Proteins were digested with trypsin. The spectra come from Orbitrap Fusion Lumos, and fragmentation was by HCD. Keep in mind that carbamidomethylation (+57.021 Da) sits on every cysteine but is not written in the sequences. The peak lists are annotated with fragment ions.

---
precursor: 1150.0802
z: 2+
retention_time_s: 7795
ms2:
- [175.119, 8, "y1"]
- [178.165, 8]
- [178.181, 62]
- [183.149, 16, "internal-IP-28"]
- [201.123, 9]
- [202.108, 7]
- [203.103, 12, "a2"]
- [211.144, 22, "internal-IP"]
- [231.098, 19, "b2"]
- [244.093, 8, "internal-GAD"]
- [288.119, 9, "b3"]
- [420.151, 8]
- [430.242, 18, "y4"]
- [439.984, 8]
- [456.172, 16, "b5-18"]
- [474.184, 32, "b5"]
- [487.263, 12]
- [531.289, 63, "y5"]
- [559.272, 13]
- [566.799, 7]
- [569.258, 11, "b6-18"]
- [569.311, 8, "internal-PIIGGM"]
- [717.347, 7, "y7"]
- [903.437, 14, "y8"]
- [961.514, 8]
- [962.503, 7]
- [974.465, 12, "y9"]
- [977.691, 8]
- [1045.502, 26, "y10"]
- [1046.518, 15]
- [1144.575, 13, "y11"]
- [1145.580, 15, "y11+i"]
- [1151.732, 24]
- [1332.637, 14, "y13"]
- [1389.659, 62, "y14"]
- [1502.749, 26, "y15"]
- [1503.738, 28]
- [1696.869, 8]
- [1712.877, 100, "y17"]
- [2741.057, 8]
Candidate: TEGADIPIIGGMVAAWADTPSAR
Assignment confidence: 99%
Modifications: none | Monoisotopic mass: 2298.1314 Da | Error: +6.3 ppm | Matched intensity: 69% | Bonds covered: 15 of 22 | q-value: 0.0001 | Measured neutral mass: 2298.146 Da | Order taken from the database: T1-E2, A4-D5, P7-I8, G11-M12, A17-D18, P20-A22